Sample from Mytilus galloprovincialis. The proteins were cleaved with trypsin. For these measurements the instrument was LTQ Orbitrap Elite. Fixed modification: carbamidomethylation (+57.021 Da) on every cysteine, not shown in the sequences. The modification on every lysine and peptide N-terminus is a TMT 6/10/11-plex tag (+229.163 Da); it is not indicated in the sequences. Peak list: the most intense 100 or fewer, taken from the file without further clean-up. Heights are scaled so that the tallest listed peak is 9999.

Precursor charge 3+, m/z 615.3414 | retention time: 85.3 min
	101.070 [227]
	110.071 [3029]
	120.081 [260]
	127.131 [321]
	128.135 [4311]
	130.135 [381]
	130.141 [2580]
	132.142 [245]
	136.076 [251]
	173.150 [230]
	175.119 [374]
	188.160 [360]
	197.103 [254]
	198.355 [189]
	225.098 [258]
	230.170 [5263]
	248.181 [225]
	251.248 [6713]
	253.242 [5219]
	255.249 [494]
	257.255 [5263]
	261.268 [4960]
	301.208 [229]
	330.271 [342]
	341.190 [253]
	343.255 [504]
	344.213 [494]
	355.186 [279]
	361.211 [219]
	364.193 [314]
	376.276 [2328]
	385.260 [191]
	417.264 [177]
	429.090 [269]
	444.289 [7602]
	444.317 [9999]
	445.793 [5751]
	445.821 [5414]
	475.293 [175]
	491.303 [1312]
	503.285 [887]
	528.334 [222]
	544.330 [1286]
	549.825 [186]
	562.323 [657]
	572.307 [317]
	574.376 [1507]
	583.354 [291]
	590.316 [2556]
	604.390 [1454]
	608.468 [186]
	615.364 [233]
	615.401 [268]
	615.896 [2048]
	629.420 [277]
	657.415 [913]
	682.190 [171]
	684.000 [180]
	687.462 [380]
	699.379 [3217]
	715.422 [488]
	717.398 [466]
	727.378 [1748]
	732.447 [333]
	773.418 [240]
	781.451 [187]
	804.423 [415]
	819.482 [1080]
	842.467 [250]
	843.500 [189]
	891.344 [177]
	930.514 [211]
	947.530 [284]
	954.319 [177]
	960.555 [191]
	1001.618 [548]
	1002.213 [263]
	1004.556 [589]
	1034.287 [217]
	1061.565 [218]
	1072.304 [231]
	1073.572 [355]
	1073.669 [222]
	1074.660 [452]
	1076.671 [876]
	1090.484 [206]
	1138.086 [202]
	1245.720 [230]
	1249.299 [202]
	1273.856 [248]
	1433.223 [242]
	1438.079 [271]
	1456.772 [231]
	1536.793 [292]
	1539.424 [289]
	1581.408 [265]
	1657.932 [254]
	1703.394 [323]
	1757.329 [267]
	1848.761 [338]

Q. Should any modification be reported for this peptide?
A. No, none.

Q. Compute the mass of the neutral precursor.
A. Taking the proton mass 1.00728 off the m/z and then multiplying by 3 gives 1843.002 Da.

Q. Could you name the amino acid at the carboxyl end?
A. Lysine, K.

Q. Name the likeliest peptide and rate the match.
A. LCSHLGQSQLDK
Reliability: confident, 99%

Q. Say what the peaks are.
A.
- 376.276: y1
- 491.303: y2
- 604.390: y3
- 732.447: y4
- 819.482: y5
- 947.530: y6
- 1004.556: y7
- 343.255: b1
- 503.285: b2
- 590.316: b3
- 727.378: b4
- 364.193: b4++
- 715.422: y4-NH3
- 930.514: y6-NH3
- 572.307: b3-H2O
- 355.186: b4-H2O++
- 475.293: a2
- 562.323: a3
- 699.379: a4
- 101.070: imm Q
- 110.071: imm H
- 230.170: whole tag
- 127.131: reporter ion
- 128.135: reporter ion
- 130.135: reporter ion
- 130.141: reporter ion

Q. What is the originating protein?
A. GH29D-like beta-sandwich domain-containing protein (MGAL_10B052895, A0A8B6BV77), residues 636 to 647.

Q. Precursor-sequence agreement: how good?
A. The theoretical value, m/z 615.3415, yields a relative error of -0.2 ppm.

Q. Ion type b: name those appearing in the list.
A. b1, b2, b3 and b4.

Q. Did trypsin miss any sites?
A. No missed cleavages.